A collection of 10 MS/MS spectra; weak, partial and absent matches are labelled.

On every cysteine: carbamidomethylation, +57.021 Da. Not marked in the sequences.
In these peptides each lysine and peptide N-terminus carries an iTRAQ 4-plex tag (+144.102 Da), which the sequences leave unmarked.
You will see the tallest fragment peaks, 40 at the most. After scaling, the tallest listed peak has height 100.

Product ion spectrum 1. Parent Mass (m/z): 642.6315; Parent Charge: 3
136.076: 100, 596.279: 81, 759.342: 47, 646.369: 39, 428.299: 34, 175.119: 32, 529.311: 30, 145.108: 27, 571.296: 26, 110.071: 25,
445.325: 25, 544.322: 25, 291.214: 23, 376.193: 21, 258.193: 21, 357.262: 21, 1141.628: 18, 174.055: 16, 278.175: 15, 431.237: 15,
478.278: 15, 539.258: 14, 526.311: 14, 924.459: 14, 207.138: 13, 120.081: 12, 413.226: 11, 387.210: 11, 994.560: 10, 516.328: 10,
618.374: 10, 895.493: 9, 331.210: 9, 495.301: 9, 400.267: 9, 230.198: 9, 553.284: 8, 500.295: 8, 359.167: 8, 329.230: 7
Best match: LVAW(diox)YDNEYGYSNR
P(correct): 90%
Competing matches: none in contention
Peaks accounted for:
Y immonium 136.08
y5 596.28
y6 759.34
b4 646.37
b3 428.30
y1 175.12
intact tag 145.11
y3 376.19
b1 258.19
b2 357.26
y4 539.26
b6 924.46
a4 618.37
a1 230.20
y3-NH3 359.17

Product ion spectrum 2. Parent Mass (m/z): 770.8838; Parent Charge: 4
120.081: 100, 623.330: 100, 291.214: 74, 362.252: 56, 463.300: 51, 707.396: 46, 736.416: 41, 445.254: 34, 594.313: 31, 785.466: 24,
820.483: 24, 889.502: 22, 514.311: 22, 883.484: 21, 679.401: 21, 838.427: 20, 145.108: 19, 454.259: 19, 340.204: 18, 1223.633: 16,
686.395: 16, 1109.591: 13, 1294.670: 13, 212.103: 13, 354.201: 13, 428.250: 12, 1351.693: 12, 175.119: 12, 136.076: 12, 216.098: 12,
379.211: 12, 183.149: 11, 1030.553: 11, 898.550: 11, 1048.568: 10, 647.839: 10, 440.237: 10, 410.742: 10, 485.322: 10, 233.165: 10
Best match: HTGPGILSMANAGPNTN(deam)GSQFFICTAK
P(correct): 80%
Competing matches: HTGPGILSMANAGPN(deam)TNGSQFFICTAK (15%)
Same sequence; the site is what is uncertain.
Peaks accounted for (best match):
F immonium 120.08
y4 623.33
y1 291.21
y2 362.25
y3 463.30
b6 707.40
y5 736.42
b8-H2O++ 445.25
b5 594.31
b7 820.48
b8-H2O 889.50
y6 883.48
a6 679.40
intact tag 145.11
b8++ 454.26
b11 1223.63
b10 1109.59
b12 1294.67
internal PN 212.10
b6++ 354.20
b13 1351.69
internal NT 216.10
y7 1030.55
b12++ 647.84
b3 440.24
b7++ 410.74

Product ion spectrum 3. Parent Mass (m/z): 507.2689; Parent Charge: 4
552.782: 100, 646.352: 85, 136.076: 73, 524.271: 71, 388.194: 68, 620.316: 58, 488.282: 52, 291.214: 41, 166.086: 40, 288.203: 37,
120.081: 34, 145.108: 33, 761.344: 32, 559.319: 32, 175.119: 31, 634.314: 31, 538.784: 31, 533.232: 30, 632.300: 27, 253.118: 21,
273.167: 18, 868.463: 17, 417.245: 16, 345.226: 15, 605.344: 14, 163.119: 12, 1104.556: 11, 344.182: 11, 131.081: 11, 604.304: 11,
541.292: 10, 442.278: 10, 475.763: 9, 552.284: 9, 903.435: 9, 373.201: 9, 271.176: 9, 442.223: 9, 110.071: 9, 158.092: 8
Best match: VFDKDGN(-nh3)GYISAAELR
P(correct): 75%
Competing matches: none in contention
Peaks accounted for:
b8++ 552.78
y6 646.35
Y immonium 136.08
b7++ 524.27
y4 488.28
y2 288.20
F immonium 120.08
intact tag 145.11
y5 559.32
y1 175.12
b9++ 634.31
y3 417.25
b8 1104.56
b6++ 475.76
y2-NH3 271.18
y1-NH3 158.09

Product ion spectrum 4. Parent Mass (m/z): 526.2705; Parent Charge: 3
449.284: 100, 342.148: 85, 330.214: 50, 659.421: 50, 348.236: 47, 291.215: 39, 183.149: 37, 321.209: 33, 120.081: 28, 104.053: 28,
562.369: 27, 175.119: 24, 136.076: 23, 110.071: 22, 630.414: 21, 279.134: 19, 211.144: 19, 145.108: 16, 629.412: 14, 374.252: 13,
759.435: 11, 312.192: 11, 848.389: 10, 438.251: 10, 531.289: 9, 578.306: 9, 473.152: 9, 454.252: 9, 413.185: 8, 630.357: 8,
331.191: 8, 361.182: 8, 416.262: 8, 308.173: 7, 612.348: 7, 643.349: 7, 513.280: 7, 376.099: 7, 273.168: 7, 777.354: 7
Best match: TTPSVVAFT(-h2o)ADGER
P(correct): 20%
Competing matches: TTPSVVAFTAD(-h2o)GER (20%)
Same sequence; the site is what is uncertain.
Peaks accounted for (best match):
F immonium 120.08
y1 175.12
intact tag 145.11
y8 848.39
b4 531.29
b5 630.36
y3 361.18
a3 416.26
b5-H2O 612.35
b4-H2O 513.28
y7 777.35

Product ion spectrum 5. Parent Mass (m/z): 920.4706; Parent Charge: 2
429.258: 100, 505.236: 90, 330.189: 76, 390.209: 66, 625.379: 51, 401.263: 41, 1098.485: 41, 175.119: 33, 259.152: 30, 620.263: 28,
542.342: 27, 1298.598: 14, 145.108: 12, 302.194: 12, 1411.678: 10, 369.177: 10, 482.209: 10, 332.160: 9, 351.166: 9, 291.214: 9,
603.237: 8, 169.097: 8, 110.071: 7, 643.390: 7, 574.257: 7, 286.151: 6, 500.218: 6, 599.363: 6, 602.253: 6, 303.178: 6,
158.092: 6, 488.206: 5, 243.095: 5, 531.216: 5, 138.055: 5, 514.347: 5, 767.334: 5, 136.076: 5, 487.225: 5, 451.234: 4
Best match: NAVITVPAYFN(deam)DSQR
P(correct): 99%
Competing matches: none in contention
Peaks accounted for:
b3 429.26
y4 505.24
b2 330.19
y3 390.21
b5-H2O 625.38
a3 401.26
y9 1098.49
y1 175.12
b1 259.15
y5 620.26
b4 542.34
y11 1298.60
intact tag 145.11
a2 302.19
y12 1411.68
internal PAY 332.16
y5-NH3 603.24
internal PA 169.10
b5 643.39
y2-NH3 286.15
y5-H2O 602.25
y2 303.18
y1-NH3 158.09
y4-NH3 488.21
a4 514.35
y6 767.33
Y immonium 136.08
y4-H2O 487.23

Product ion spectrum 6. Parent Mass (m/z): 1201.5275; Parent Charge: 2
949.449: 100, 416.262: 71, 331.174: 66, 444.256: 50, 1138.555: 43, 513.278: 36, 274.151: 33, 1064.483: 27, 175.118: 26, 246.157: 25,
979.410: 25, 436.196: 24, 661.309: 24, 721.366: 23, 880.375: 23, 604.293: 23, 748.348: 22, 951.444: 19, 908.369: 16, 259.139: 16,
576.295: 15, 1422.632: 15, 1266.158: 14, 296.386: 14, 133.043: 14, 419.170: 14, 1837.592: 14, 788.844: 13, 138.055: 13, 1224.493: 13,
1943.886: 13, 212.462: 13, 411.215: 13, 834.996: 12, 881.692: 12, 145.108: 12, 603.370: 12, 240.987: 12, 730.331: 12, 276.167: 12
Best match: EGICGSCAMNIN(deam)GGNTLACTR as its M+1 isotope
P(correct): 90%
Competing matches: none in contention
Peaks accounted for:
y9 949.45
a3 416.26
b2 331.17
b3 444.26
b1 274.15
y10 1064.48
y1 175.12
a1 246.16
b8 979.41
y3 436.20
b5 661.31
y6 721.37
a7 880.38
b4 604.29
b6 748.35
b7 908.37
y2-NH3 259.14
a4 576.30
y13 1422.63
C(cam) immonium 133.04
y3-NH3 419.17
b10 1224.49
intact tag 145.11
b6-H2O 730.33
y2 276.17

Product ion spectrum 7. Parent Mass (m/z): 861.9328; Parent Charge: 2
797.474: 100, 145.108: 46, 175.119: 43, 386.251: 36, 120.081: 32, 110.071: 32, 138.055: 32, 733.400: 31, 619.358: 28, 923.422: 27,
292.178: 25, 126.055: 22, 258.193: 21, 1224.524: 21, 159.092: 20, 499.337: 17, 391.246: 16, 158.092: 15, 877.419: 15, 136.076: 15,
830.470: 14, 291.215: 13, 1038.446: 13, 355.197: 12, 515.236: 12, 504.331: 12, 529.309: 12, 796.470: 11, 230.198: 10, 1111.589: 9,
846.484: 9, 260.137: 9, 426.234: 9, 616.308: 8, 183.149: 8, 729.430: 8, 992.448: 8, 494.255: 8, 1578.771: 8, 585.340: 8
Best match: LQIWDTAGQES(fo)FR
P(correct): 60%
Competing matches: LQIWDT(fo)AGQESFR (25%)
Same sequence; the site is what is uncertain.
Peaks accounted for (best match):
intact tag 145.11
y1 175.12
b2 386.25
F immonium 120.08
y8 923.42
b1 258.19
y10 1224.52
W immonium 159.09
b3 499.34
y1-NH3 158.09
y9 1038.45
a1 230.20

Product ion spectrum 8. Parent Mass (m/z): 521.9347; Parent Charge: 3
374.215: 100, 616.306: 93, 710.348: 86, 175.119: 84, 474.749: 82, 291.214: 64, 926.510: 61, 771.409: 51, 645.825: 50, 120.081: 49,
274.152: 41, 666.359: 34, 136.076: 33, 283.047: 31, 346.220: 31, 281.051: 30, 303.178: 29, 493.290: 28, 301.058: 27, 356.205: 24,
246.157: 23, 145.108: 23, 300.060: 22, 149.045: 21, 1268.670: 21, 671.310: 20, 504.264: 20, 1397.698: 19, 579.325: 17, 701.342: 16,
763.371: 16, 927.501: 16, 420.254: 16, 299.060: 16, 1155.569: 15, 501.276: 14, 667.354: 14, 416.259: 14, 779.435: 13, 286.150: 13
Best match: ELNDFISYLQR and a sodium ion in place of a proton (+21.982 Da), position not fixed by the fragments
P(correct): 90%
Competing matches: none in contention
Peaks accounted for:
y1 175.12
y7 926.51
y10++ 645.83
F immonium 120.08
b1 274.15
y5 666.36
Y immonium 136.08
y2 303.18
a1 246.16
intact tag 145.11
y4 579.33
b3 501.28
y3 416.26
y6 779.44
y2-NH3 286.15

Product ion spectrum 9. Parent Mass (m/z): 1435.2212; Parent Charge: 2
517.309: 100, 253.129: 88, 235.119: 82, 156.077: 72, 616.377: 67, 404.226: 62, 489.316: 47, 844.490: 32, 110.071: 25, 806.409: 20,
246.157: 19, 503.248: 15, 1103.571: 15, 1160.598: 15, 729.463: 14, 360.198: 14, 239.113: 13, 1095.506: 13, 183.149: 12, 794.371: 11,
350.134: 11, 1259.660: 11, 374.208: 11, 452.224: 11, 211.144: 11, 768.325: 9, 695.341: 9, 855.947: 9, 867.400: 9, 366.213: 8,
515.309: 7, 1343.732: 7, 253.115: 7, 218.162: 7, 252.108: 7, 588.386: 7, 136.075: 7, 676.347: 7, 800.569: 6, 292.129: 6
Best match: TTGIVLDSGDGVTHNVPIYEGYALPH
P(correct): 99%
Competing matches: none in contention
Peaks accounted for:
b4 517.31
y2 253.13
y2-H2O 235.12
y1 156.08
b5 616.38
b3 404.23
a4 489.32
b7 844.49
H immonium 110.07
b15++ 806.41
b1 246.16
internal PIYE 503.25
b10 1103.57
b11 1160.60
b6 729.46
internal TH 239.11
internal PI-CO 183.15
internal YEG 350.13
b12 1259.66
internal PIY 374.21
internal VTHN 452.22
internal PI 211.14
b16++ 855.95
y3 366.21
a1 218.16
internal HN 252.11
a5 588.39
Y immonium 136.08
internal GYA 292.13

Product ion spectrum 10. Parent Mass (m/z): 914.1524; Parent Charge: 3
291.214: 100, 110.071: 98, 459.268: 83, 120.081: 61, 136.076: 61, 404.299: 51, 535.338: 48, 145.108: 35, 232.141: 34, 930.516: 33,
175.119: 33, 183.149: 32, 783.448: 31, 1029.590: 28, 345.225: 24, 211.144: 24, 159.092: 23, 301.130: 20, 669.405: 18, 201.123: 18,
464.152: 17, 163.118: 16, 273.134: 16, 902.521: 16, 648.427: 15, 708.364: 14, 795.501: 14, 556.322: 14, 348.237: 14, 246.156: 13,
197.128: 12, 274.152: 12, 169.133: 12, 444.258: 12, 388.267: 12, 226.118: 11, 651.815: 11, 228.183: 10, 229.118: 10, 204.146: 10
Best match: SINPLGGFVHYGEVTNDFIMLK as its M+1 isotope
P(correct): 98%
Competing matches: none in contention
Peaks accounted for:
y1 291.21
H immonium 110.07
b3 459.27
F immonium 120.08
Y immonium 136.08
y2 404.30
y3 535.34
intact tag 145.11
b1 232.14
b8 930.52
internal PL-CO 183.15
b7 783.45
b9 1029.59
b2 345.23
internal PL 211.14
internal HY 301.13
b5 669.41
internal VT 201.12
internal HY-CO 273.13
a8 902.52
y4 648.43
b4 556.32
internal EV 229.12
a1 204.15

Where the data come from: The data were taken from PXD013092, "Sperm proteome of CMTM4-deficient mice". Species: Mus musculus. Experimental condition: material: sperm; itraq mix: Cmtm4 knockout and wild type. enzyme=trypsin. Mass spectrometer: Q Exactive.